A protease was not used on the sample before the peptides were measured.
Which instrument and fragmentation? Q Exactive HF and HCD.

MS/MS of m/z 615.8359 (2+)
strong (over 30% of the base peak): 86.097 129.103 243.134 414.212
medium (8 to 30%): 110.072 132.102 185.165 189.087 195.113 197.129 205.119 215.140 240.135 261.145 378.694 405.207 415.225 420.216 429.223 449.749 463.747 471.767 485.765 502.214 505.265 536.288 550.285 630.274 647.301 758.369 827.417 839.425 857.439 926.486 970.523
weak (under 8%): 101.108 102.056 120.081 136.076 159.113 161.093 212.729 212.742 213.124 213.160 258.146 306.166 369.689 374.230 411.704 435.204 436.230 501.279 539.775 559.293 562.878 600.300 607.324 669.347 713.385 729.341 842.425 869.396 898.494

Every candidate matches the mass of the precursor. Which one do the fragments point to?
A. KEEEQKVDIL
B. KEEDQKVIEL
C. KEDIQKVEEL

B - KEEDQKVIEL. Matched b and y ion counts: 4 for A, 12 for B and 6 for C.

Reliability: firm
Peak identities: 243.134 [y(2)-H2O] | 86.097 [imm(L/I)] | 240.135 [b(2)-H2O] | 261.145 [y(2)] | 132.102 [y(1)] | 758.369 [b(6)] | 970.523 [b(8)] | 839.425 [b(7)-H2O] | 429.223 [b(7)++] | 485.765 [b(8)++] | 857.439 [b(7)] | 630.274 [b(5)] | 502.214 [b(4)] | 550.285 [b(9)++] | 420.216 [b(7)-H2O++] | 607.324 [precursor-NH3++] | 101.108 [a(1)] | 258.146 [b(2)] | 102.056 [imm(E)] | 374.230 [y(3)]